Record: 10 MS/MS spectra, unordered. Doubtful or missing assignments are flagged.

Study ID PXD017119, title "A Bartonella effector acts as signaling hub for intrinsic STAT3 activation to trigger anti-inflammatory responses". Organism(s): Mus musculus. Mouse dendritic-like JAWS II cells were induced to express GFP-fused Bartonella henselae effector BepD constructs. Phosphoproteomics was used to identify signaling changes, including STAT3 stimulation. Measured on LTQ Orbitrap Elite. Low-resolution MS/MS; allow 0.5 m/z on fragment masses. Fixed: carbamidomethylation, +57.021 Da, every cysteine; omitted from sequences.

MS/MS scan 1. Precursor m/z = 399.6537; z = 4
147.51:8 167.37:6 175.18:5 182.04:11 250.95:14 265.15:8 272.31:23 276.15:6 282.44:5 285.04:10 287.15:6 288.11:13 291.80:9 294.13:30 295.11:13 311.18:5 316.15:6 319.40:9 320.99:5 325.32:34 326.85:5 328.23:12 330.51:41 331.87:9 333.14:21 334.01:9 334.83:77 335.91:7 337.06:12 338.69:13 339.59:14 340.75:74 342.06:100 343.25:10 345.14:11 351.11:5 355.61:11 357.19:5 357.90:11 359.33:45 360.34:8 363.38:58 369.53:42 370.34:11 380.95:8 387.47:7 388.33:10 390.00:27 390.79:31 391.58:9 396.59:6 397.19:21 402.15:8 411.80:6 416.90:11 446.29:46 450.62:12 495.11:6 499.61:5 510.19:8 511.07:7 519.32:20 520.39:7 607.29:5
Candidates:
#1 RHS[Phospho]HSHS[Phospho]PM[Oxidation]STR [0.70]
#2 RHSHS[Phospho]HS[Phospho]PM[Oxidation]STR [0.20]
Taxon: Mus musculus
Labelled peaks for the leading candidate: 175.18 [y1], 294.13 [b2], 330.51 [b7^3 or b8-H3PO4^3], 345.14 [y3-H2O], 363.38 [y3], 446.29 [b7-H3PO4^2], 510.19 [y4], 607.29 [y5]

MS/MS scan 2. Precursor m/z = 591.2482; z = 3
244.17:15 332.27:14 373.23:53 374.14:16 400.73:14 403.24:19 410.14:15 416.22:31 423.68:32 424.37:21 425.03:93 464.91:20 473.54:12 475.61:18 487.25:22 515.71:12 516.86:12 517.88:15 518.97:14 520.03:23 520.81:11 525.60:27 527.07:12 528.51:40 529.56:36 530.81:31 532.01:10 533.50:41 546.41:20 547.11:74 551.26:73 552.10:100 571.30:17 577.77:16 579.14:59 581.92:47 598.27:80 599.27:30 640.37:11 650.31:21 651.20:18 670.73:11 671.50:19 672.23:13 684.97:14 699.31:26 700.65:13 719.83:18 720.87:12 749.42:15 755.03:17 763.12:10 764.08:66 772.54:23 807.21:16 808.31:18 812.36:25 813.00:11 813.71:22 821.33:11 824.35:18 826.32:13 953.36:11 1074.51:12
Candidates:
#1 M[Oxidation]ESNHKS[Phospho]GDGLSGTQK [0.50]
#2 M[Oxidation]ES[Phospho]NHKSGDGLSGTQK [0.25]
#3 M[Oxidation]ESNHKSGDGLS[Phospho]GTQK [0.20]
Taxon: Mus musculus
Labelled peaks for the leading candidate: 403.24 [y8^2], 515.71 [y10^2], 577.77 [b11-H3PO4^2], 579.14 [y11^2], 670.73 [b12^2], 749.42 [b14^2], 764.08 [y15-H3PO4^2 or b15-H3PO4^2], 812.36 [b7-H3PO4], 813.00 [y15^2], 813.71 [b15^2]

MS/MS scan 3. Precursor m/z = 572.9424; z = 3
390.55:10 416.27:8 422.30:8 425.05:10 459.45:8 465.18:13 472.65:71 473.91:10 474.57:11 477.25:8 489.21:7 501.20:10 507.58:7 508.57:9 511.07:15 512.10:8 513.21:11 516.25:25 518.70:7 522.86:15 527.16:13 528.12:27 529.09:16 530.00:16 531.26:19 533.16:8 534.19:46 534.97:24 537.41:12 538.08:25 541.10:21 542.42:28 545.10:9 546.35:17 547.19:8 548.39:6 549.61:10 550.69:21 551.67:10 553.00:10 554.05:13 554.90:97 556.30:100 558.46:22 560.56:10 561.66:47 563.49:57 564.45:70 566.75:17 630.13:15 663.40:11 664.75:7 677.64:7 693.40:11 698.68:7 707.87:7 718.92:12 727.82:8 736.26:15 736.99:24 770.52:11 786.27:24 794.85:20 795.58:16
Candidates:
#1 KCAVPHSS[Phospho]PNLAEVK [0.75]
#2 KCAVPHS[Phospho]SPNLAEVK [0.15]
Taxon: Mus musculus
Labelled peaks for the leading candidate: 522.86 [b9^2], 556.30 [b5], 693.40 [b6], 770.52 [y7], 794.85 [y14^2]

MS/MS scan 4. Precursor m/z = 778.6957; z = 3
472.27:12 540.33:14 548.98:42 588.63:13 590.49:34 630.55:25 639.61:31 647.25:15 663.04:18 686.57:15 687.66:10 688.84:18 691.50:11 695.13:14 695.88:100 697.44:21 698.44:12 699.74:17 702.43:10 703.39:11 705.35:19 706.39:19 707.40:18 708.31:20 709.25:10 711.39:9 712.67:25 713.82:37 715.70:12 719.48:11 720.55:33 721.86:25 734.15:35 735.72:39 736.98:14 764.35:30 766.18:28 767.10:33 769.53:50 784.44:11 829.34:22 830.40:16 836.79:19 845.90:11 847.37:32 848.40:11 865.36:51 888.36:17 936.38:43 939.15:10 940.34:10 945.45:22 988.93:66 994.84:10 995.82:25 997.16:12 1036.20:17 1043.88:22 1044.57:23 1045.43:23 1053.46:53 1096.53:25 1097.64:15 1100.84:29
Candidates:
#1 TQESCGIAPLT[Phospho]PSQSPKPEAR [0.95]
Bond coverage: 10 of 20; Taxon: Mus musculus; Order taken from the database: T1-Q2, S4-C5, G6-A8, P12-Q14, P16-K17, P18-R21
Labelled peaks: 472.27 [y4], 548.98 [y10^2], 590.49 [y11-H3PO4^2], 639.61 [y11^2], 663.04 [b13-H3PO4^2 or b6], 695.88 [y12^2], 697.44 [y6], 698.44 [y6 M+1], 767.10 [b14-H2O^2], 784.44 [y7], 829.34 [b8-H2O], 847.37 [b8], 848.40 [b8 M+1], 865.36 [y16^2], 988.93 [y18^2], 1053.46 [y19^2], 1096.53 [y10], 1097.64 [y10 M+1]

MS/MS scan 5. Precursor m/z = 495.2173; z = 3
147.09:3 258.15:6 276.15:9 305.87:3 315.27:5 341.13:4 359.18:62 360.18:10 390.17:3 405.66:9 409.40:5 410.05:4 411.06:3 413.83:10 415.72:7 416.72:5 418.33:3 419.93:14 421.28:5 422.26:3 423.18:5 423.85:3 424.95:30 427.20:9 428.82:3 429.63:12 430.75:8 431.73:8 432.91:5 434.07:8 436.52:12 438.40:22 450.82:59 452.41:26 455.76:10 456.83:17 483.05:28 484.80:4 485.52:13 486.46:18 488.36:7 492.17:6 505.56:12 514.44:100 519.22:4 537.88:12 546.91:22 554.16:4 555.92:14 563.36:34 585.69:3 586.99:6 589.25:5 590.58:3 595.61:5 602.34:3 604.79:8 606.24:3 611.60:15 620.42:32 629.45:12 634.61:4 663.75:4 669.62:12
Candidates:
#1 ERT[Phospho]SSLTHSEEK [0.20]
#2 QFTIVT[Phospho]YCM[Oxidation]PK [0.20]
#3 QFTIVTY[Phospho]CM[Oxidation]PK [0.15]
Labelled peaks for the leading candidate: 147.09 [y1], 276.15 [y2], 452.41 [y11^3], 492.17 [y4], 554.16 [b4], 555.92 [b10-H3PO4^2], 604.79 [b10^2], 620.42 [b11-H3PO4^2], 629.45 [y5]

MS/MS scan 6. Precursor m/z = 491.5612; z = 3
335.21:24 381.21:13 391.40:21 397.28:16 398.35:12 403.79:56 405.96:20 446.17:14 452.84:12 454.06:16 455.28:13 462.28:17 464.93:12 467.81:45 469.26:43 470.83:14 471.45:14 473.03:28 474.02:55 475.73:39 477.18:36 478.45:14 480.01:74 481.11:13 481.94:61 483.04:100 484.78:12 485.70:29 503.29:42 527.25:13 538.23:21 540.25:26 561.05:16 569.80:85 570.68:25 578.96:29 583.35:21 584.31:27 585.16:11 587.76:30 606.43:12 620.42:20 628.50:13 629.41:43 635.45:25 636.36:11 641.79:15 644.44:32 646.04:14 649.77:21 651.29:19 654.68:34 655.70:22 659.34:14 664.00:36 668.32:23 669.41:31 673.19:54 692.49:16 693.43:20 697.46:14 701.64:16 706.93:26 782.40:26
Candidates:
#1 S[Phospho]ETVTICVVAADK [0.50]
#2 SETVT[Phospho]ICVVAADK [0.30]
#3 SET[Phospho]VTICVVAADK [0.10]
Taxon: Mus musculus
Labelled peaks for the leading candidate: 503.29 [y5], 606.43 [b11^2], 664.00 [b12^2]

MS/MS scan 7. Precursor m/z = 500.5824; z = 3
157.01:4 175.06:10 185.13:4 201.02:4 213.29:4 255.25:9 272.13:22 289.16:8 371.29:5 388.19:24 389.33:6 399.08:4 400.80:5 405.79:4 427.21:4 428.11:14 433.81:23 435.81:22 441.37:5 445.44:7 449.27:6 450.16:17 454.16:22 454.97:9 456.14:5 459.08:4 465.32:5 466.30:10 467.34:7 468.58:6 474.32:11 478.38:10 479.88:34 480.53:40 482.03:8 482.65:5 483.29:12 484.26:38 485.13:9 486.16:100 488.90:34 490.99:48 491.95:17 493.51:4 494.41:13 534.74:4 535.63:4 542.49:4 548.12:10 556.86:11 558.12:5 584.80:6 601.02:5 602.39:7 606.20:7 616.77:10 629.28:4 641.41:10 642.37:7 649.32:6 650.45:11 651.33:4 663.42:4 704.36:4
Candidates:
#1 VAIM[Oxidation]IT[Phospho]NFELPR [0.98]
Bond coverage: 3 of 11; Taxon: Mus musculus; Order taken from the database: V1-T6, N7-L10
Labelled peaks: 175.06 [y1], 272.13 [y2], 388.19 [y6^2], 486.16 [y8-H3PO4^2]

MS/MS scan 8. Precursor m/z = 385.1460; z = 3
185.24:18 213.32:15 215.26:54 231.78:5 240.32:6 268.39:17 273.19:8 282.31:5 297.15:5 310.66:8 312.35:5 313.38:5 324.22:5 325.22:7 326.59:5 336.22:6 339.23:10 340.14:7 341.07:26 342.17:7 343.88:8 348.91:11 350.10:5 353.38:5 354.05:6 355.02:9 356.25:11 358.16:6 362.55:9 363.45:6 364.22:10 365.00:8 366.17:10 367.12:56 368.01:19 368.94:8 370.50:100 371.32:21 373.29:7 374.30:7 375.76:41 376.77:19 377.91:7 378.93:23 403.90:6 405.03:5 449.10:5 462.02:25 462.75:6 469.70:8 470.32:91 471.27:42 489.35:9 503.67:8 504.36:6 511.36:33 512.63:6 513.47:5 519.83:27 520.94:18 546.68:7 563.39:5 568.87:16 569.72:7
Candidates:
#1 DSAKSCDY[Phospho]K [0.40]
#2 DS[Phospho]AKSCDYK [0.30]
#3 DSAKS[Phospho]CDYK [0.25]
Taxon: Mus musculus
Labelled peaks for the leading candidate: 489.35 [b5], 519.83 [y8^2]

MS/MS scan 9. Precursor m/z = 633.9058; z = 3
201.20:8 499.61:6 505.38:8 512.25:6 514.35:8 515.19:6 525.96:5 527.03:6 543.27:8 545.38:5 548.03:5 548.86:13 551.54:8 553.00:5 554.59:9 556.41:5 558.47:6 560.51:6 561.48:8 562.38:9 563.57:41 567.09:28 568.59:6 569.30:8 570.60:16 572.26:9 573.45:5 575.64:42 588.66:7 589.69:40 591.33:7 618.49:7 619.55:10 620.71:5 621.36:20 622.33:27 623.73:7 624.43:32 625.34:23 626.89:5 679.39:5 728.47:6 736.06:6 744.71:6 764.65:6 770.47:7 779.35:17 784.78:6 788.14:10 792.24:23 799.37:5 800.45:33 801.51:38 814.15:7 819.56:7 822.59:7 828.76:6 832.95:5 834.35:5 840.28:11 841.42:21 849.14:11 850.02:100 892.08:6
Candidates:
#1 ISLSM[Oxidation]VT[Phospho]AIT[Phospho]T[Phospho]PS[Phospho]SR [0.20]
#2 ISLSM[Oxidation]VT[Phospho]AIT[Phospho]T[Phospho]PSS[Phospho]R [0.15]
#3 ISLS[Phospho]M[Oxidation]VTAIT[Phospho]T[Phospho]PS[Phospho]SR [0.15]
#4 ISLS[Phospho]M[Oxidation]VTAIT[Phospho]T[Phospho]PSS[Phospho]R [0.10]
Labelled peaks for the leading candidate: 201.20 [b2], 801.51 [y13-H3PO4^2 or b8-H3PO4], 841.42 [y13-H2O^2], 850.02 [y13^2]

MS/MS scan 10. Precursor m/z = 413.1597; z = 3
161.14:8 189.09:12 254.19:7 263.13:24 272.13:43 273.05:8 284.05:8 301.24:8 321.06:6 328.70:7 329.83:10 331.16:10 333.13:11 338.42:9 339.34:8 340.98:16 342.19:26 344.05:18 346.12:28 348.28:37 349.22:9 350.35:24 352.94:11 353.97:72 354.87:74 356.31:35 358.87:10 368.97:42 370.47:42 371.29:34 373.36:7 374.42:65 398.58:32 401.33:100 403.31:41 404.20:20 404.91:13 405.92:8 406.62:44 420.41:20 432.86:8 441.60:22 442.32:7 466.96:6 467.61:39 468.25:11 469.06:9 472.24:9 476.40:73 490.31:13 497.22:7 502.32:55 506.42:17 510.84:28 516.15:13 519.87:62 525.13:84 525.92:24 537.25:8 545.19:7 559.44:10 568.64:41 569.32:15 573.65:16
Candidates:
#1 MDMM[Oxidation]GLAGT[Phospho]SK [0.40]
#2 M[Oxidation]DMMGLAGTS[Phospho]K [0.15]
#3 MDM[Oxidation]MGLAGT[Phospho]SK [0.15]
#4 M[Oxidation]DMMGLAGT[Phospho]SK [0.15]
Taxon: Mus musculus
Labelled peaks for the leading candidate: 272.13 [y5^2], 328.70 [y6^2], 348.28 [b6^2], 472.24 [y4], 525.13 [b4]